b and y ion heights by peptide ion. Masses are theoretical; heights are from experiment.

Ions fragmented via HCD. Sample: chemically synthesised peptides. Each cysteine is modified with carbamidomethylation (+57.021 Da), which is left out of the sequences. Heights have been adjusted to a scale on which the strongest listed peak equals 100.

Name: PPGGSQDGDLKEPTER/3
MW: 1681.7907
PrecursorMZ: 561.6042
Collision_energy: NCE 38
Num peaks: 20
175.1190 30 y1
195.1128 8 b2
251.6346 5 y4^2
252.1343 4 b3
309.1557 4 b4
380.2034 9 y6^2
405.2092 6 y3
436.7455 7 y7^2
502.2620 100 y4
522.7697 7 y9^2
631.3046 48 y5
639.2733 5 b7
687.8284 5 y12^2
744.8499 15 y14^2
759.3995 25 y6
793.3763 14 y15^2
811.3217 37 b9
872.4836 6 y7
987.5106 4 y8
1044.5320 9 y9

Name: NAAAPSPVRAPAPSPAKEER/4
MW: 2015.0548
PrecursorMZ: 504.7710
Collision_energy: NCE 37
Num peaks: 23
175.1190 19 y1
186.0873 39 b2
257.1244 25 b3
281.1532 3 y4^2
304.1616 18 y2
328.1616 3 b4
365.1981 40 y6^2
433.2041 8 y3
457.2405 15 y8^2
502.2792 24 y14^3
531.2899 8 y15^3
561.2991 13 y4
563.6408 20 y16^3
587.3198 6 y17^3
632.3362 20 y5
704.3888 5 y13^2
729.3890 44 y6
752.9152 100 y14^2
796.4312 71 y15^2
816.4210 14 y7
844.9576 35 y16^2
913.4738 15 y8
1081.5636 7 y10

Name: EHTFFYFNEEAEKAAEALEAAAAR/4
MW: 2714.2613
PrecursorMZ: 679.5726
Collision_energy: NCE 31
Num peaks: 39
175.1190 13 y1
194.6188 5 y4^2
230.1373 4 y5^2
246.1561 12 y2
267.1088 14 b2
317.1932 36 y3
351.2007 6 y7^2
368.1565 8 b3
388.2303 64 y4
459.2674 100 y5
486.7162 3 b7^2
515.2249 7 b4
543.7376 2 b8^2
558.2474 2 b13^3
586.3251 4 y12^2
588.3100 98 y6
608.2589 5 b9^2
650.8464 4 y13^2
662.2933 22 b5
686.3650 10 y14^2
701.3940 17 y7
750.8863 8 y15^2
772.4312 10 y8
815.4076 11 y16^2
825.3566 33 b6
836.8676 2 b13^2
872.4290 16 y17^2
901.4738 6 y9
907.9047 7 b15^2
945.9633 5 y18^2
972.4250 28 b7
972.4260 28 b16^2
1007.9445 23 b17^2
1064.4866 6 b18^2
1086.4680 6 b8
1215.5105 4 b9
1344.5531 3 b10
1415.5902 3 b11
1544.6328 8 b12

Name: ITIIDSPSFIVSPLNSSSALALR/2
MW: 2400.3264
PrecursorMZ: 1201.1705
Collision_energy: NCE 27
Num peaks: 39
175.1190 8 y1
215.1390 13 b2
288.2030 10 y2
328.2231 20 b3
359.2401 17 y3
441.3072 12 b4
472.3242 7 y4
543.3613 5 y5
556.3341 13 b5
564.8222 1 y11^2
608.3383 3 y12^2
630.3933 6 y6
643.3661 17 b6
717.4254 7 y7
740.4189 3 b7
787.9487 1 y15^2
804.4574 11 y8
827.4509 4 b8
831.4647 1 y16^2
879.9911 21 y17^2
918.5003 9 y9
923.5071 8 y18^2
974.5193 14 b9
981.0206 1 y19^2
1031.5844 2 y10
1037.5626 3 y20^2
1087.6034 13 b10
1094.1046 2 y21^2
1128.6372 75 y11
1186.6718 10 b11
1215.6692 100 y12
1273.7039 5 b12
1314.7375 65 y13
1427.8217 29 y14
1574.8900 8 y15
1661.9221 5 y16
1758.9749 37 y17
1846.0068 8 y18
1961.0338 9 y19